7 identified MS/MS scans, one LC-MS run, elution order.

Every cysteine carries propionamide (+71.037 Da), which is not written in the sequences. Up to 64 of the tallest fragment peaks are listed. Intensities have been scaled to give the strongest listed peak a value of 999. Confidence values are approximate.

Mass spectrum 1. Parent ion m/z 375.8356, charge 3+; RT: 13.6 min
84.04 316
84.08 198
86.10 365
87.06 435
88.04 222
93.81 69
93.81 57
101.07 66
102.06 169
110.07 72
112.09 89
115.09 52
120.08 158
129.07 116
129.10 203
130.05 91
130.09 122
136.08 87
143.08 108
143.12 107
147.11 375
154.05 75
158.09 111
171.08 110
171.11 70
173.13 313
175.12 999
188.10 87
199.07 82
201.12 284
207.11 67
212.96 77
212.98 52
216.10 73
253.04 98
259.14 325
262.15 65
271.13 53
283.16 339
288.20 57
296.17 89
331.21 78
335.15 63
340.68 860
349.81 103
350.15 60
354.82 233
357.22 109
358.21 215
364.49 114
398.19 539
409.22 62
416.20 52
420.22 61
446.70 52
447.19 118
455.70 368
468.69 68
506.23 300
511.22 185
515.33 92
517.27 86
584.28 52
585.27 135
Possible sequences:
* NTDDDRFSR | secure
Calculated mass: 1124.4847 Da | Share of listed intensity explained: 45% | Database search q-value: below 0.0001 | Taxon: Bos taurus
Fragment ions: y(1) 175.12 | y(5)^2 340.68 | y(6)^2 398.19 | a(1) 87.06 | y(7)^2 455.70 | y(4)^2 283.16 | y(8)^2 506.23 | imm(D) 88.04 | imm(F) 120.08 | y(7)-NH3^2 447.19 | y(1)-NH3 158.09 | imm(R-NH3) 112.09 | a(2) 188.10 | b(2)-NH3 199.07 | b(2) 216.10 | y(2) 262.15 | y(3) 409.22 | y(7)-H2O^2 446.70

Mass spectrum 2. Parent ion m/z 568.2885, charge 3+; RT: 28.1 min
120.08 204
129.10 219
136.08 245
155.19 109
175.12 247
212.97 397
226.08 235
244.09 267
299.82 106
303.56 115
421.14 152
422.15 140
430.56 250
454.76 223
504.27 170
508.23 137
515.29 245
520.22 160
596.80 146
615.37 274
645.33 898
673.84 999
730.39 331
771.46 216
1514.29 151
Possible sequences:
* ENLGPGQERPYSTVR | probable
Calculated mass: 1701.8434 Da | Share of listed intensity explained: 53% | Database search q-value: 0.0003 | Taxon: Bos taurus
Fragment ions: y(12)^2 673.84 | y(11)^2 645.33 | y(13)^2 730.39 | b(2) 244.09 | y(1) 175.12 | imm(Y) 136.08 | b(2)-H2O 226.08 | y(8)^2 504.27 | y(10)^2 596.80

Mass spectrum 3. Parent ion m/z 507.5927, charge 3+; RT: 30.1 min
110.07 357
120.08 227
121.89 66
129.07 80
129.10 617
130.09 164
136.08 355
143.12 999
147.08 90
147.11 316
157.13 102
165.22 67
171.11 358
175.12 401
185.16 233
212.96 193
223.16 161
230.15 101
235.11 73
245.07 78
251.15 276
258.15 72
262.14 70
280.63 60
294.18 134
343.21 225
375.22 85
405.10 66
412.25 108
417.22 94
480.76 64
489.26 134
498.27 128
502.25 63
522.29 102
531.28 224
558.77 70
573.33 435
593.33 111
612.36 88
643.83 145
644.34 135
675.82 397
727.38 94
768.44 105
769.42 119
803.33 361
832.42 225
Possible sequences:
* GLSSDTKPM(+15.99)VNLDK | secure
Calculated mass: 1519.7552 Da | Share of listed intensity explained: 44% | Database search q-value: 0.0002
Fragment ions: a(2) 143.12 | y(1)-H2O 129.10 | y(12)^2 675.82 | b(2) 171.11 | y(1) 147.11 | y(7) 832.42 | y(9)^2 531.28 | y(1)-NH3 130.09 | y(12)-CH4SO^2 643.83 | y(4) 489.26 | y(9)-H2O^2 522.29 | a(3) 230.15 | y(3) 375.22 | b(3) 258.15 | y(2) 262.14 | y(8)^2 480.76

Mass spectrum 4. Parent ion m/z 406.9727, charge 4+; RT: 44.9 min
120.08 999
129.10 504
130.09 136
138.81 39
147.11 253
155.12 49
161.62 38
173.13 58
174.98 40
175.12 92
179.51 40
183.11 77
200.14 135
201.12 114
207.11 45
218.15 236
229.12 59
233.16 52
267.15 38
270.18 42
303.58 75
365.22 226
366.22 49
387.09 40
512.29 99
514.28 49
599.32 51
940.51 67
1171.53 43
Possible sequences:
* AKLDNNKELSFFAK | probable
Calculated mass: 1623.8621 Da | Share of listed intensity explained: 76% | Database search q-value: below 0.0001 | Taxon: Bos taurus
Fragment ions: imm(F) 120.08 | y(1)-H2O 129.10 | y(1) 147.11 | y(2) 218.15 | y(3) 365.22 | y(1)-NH3 130.09 | b(2) 200.14 | y(2)-NH3 201.12 | y(4) 512.29 | y(3)^2 183.11 | y(5) 599.32

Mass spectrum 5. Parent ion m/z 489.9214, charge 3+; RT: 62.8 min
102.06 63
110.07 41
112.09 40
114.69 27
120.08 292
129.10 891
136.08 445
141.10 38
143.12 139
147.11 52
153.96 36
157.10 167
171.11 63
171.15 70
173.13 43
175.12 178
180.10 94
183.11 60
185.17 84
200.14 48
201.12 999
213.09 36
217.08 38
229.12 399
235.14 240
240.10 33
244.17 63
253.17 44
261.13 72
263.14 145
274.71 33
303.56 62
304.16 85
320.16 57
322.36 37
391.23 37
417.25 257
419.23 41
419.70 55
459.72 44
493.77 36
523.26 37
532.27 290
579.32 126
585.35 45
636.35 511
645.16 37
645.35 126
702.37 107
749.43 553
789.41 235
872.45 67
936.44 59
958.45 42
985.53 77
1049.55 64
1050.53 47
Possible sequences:
* GVYVLM(+15.99)SGLDLER | secure
Calculated mass: 1466.7439 Da | Share of listed intensity explained: 42% | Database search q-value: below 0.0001 | Taxon: Bos taurus
Fragment ions: a(2) 129.10 | imm(Y) 136.08 | y(4) 532.27 | y(3) 417.25 | y(7) 789.41 | y(1) 175.12 | b(2) 157.10 | y(5) 645.35 | y(6) 702.37 | y(2) 304.16 | y(9)-CH4SO 985.53 | y(8)-CH4SO 872.45 | y(9) 1049.55 | imm(E) 102.06 | y(8) 936.44 | b(3) 320.16 | y(8)-H2O^2 459.72 | b(4) 419.23 | imm(R-NH3) 112.09 | a(4) 391.23 | int. YVLM(+15.99) 523.26

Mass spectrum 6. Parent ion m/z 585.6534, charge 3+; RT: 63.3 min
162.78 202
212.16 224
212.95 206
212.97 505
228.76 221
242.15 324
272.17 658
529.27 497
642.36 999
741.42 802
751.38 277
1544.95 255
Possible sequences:
* LQIGM(+15.99)IEGGVVLQEPR | probable
Calculated mass: 1753.9397 Da | Share of listed intensity explained: 63% | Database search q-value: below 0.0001
Fragment ions: y(5) 642.36 | y(6) 741.42 | y(2) 272.17 | y(4) 529.27 | b(2) 242.15

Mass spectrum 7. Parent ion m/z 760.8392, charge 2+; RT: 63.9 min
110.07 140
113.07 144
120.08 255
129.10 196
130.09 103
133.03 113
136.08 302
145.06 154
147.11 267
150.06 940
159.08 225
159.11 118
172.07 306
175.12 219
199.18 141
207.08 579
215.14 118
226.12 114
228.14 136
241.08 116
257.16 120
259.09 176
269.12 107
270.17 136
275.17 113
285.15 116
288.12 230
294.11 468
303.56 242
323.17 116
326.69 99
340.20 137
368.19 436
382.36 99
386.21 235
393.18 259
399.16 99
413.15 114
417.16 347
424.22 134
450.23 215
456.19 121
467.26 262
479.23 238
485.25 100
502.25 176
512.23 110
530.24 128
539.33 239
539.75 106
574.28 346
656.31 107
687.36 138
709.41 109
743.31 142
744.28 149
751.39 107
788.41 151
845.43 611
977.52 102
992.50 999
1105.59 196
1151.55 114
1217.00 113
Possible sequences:
* GNLTDMEPNGVVSGM | secure
Calculated mass: 1519.6647 Da | Share of listed intensity explained: 30% | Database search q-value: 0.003 | Taxon: Bos taurus
Fragment ions: y(1) 150.06 | y(2) 207.08 | y(3) 294.11 | b(4)-H2O 368.19 | b(2) 172.07 | int. PNGVV 467.26 | y(4) 393.18 | b(4) 386.21 | b(7)-NH3 744.28 | b(7)-H2O 743.31 | a(3) 257.16 | b(3) 285.15 | int. PNG 269.12

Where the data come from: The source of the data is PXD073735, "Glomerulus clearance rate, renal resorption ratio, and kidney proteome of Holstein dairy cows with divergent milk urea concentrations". Species sampled: Bos taurus. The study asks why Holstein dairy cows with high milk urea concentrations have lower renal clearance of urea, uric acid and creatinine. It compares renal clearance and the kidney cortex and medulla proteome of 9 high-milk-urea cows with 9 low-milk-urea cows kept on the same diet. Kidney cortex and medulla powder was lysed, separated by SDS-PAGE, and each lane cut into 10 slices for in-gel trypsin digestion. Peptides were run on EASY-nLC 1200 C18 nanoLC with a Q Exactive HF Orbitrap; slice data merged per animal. Recorded for this sample: strain: German Holstein; material: kidney cortex and medulla; medium: total mixed ration, 15% crude protein. Enzymatic digestion was performed using trypsin. Analysis was carried out on Q Exactive HF.